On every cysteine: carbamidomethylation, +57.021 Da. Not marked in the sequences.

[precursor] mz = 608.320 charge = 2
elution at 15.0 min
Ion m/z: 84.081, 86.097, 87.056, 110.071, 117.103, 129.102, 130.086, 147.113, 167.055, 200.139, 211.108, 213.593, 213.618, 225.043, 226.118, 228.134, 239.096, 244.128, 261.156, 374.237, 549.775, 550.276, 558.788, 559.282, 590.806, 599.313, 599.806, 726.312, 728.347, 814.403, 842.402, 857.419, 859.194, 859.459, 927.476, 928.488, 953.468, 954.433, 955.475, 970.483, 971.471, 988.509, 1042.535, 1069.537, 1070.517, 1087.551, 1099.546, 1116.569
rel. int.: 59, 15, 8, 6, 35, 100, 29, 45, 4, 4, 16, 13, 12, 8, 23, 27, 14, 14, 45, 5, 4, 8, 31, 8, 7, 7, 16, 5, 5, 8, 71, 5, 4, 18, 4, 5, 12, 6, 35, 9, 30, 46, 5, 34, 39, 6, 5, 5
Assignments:
147.11,y(1)
261.16,y(2)
374.24,y(3)
859.46,y(7)
988.51,y(8)
1116.57,y(9)
558.79,y(9)^2
228.13,b(2)
842.40,b(7)
955.48,b(8)
1069.54,b(9)
129.10,y(1)-H2O
130.09,y(1)-NH3
244.13,y(2)-NH3
970.48,y(8)-H2O
971.47,y(8)-NH3
1099.55,y(9)-NH3
549.78,y(9)-H2O^2
550.28,y(9)-NH3^2
211.11,b(2)-NH3
200.14,a(2)
814.40,a(7)
599.31,parent-H2O^2
599.81,parent-NH3^2
84.08,immonium K-NH3
86.10,immonium L/I
87.06,immonium N
ID: VQEAREELNK, 0.99
PTMs: none
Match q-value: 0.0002
Protein: ADP-ribosylation factor (DPMN_120504, A0A9D4JS65)
Residues: 100-109
Measured neutral mass: 1214.625 Da

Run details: The biological source of the sample is Dreissena polymorpha. The proteins underwent trypsin digestion. Source instrument: Q Exactive.